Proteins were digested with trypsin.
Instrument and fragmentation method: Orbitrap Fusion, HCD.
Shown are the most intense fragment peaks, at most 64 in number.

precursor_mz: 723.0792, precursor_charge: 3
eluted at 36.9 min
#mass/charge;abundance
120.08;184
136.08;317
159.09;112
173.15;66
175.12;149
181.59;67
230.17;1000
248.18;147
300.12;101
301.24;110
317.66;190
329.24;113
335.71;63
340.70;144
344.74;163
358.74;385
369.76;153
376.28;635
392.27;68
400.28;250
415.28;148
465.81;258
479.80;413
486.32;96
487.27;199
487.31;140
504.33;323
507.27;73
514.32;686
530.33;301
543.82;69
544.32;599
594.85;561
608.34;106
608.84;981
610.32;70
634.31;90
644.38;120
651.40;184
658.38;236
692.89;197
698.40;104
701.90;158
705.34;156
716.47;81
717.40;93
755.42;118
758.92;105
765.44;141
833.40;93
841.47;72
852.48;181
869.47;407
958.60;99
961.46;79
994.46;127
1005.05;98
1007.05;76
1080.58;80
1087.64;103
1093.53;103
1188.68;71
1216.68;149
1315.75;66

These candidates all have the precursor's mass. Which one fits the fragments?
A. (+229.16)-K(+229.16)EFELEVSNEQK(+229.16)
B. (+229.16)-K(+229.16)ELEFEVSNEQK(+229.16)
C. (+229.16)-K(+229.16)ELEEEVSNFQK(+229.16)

Final answer: C, (+229.16)-K(+229.16)ELEEEVSNFQK(+229.16). Series b and y, matched ions: 4 for A, 7 for B and 19 for C.

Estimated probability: 99%
Peak labels: 230.17 [intact tag], 608.84 [b6²⁺], 376.28 [y1], 544.32 [b5²⁺], 479.80 [b4²⁺], 358.74 [b2²⁺], 504.33 [y2], 658.38 [b7²⁺], 692.89 [b8-H2O²⁺], 120.08 [F immonium], 651.40 [y3], 852.48 [y5], 701.90 [b8²⁺], 1216.68 [b6], 415.28 [b3²⁺], 765.44 [y4], 487.31 [y2-NH3], 758.92 [b9²⁺], 1087.64 [b5], 958.60 [b4], 486.32 [y2-H2O], 717.40 [precursor-NH3³⁺], 716.47 [b2], 1080.58 [y7], 1188.68 [a6], 1315.75 [b7]